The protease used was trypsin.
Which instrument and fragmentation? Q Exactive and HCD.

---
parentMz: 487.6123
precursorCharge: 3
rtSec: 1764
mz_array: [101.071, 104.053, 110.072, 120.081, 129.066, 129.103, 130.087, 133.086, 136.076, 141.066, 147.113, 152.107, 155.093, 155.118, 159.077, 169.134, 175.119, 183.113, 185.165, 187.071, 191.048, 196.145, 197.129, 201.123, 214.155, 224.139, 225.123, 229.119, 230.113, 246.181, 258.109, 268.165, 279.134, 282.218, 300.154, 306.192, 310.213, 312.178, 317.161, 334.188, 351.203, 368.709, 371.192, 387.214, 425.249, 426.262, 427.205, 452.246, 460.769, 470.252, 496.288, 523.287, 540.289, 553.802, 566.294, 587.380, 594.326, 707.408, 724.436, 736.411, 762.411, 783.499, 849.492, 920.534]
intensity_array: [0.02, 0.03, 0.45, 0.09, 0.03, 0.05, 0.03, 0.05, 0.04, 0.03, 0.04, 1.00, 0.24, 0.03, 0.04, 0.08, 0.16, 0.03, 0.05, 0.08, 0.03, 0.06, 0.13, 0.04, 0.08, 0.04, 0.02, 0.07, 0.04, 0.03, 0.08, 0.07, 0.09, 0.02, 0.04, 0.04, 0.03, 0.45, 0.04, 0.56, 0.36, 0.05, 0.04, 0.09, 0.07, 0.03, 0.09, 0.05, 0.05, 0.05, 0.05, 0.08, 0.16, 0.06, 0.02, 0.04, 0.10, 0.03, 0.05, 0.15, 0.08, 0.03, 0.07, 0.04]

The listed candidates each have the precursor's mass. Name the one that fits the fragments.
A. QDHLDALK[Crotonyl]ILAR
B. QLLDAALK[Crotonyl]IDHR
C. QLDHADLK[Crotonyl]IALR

(B)
In terms of matched b and y ions, the counts are 1 for A, 12 for B and 1 for C.

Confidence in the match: secure
Interpreted peaks: 110.072: imm H, 312.178: y2, 540.289: y4, 175.119: y1, 736.411: y5, 594.326: b6-H2O, 427.205: y3, 214.155: a2, 258.109: internal-DAA, 523.287: b5-H2O, 425.249: y6^2+, 849.492: y6, 553.802: y9^2+, 496.288: y8^2+, 460.769: y7^2+, 452.246: b4-H2O, 368.709: y5^2+, 224.139: b2-H2O, 300.154: internal-LDA, 371.192: internal-LDAA, 920.534: y7, 707.408: b7-H2O, 225.123: b2-NH3, 101.071: a1